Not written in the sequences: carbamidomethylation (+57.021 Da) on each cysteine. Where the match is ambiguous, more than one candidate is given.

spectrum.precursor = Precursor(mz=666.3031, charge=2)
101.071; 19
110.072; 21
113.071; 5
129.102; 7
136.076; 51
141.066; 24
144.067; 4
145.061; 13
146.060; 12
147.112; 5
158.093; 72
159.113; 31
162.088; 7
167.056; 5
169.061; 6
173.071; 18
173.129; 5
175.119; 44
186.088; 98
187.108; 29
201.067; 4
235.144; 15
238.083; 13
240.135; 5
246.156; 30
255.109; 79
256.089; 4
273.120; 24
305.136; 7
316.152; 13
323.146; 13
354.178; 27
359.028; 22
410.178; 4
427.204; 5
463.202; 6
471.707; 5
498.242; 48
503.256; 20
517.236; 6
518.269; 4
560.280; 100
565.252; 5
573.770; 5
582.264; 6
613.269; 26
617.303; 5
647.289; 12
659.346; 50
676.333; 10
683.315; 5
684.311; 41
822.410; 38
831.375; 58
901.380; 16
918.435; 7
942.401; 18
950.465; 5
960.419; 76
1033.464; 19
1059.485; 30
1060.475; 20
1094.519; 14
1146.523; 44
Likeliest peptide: NASVEFADAHDR
ID confidence: firm, 99%
Next best: n/a
Calculated mass: 1330.5902 Da
Error: +1.1 ppm
Share of listed intensity explained: 56%
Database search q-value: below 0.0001
Protein match: Acetyl-CoA carboxylase (pod-2, H2L0M0)
Protein positions: 2036-2047
Order not fixed by the main ion series: N1-A2, H10-D11
Identified fragments: 186.088 [b2], 255.109 [b3-H2O], 960.419 [y8], 158.093 [a2], 831.375 [y7], 498.242 [y4], 1146.523 [y10], 175.119 [y1], 684.311 [y6], 159.113 [internal-SV-CO], 1059.485 [y9], 187.108 [internal-SV], 354.178 [b4-H2O], 613.269 [y5], 273.120 [b3], 110.072 [H immonium], 942.401 [y8-H2O], 316.152 [internal-SVE], 169.061 [b2-NH3], 471.707 [y8-H2O++], 565.252 [y10-NH3++], 427.204 [y3], 573.770 [y10++], 256.089 [b3-NH3], 410.178 [y3-NH3]

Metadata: Taxonomy: Caenorhabditis elegans. The study asks how C. elegans encodes a learned salt concentration, and seeks neuronal targets of the kinase PKC-1. Neuron-specific proteins were biotinylated by pan-neuronal TurboID and enriched with streptavidin. Total and phosphopeptide profiles were then compared between pkc-1 loss-of-function mutants and worms expressing gain-of-function pkc-1 pan-neuronally, in triplicate. Sample conditions: material: whole animals, neuronal proteins labelled by TurboID; genotype: pan-neuronal pkc-1(A160E) gain of function; pan-neuronal TurboID; time: young adult; extract: streptavidin-enriched proteins, total peptides. The digest was prepared with trypsin. The peptide ions were fragmented by HCD; the mass spectrometer was Q Exactive HF.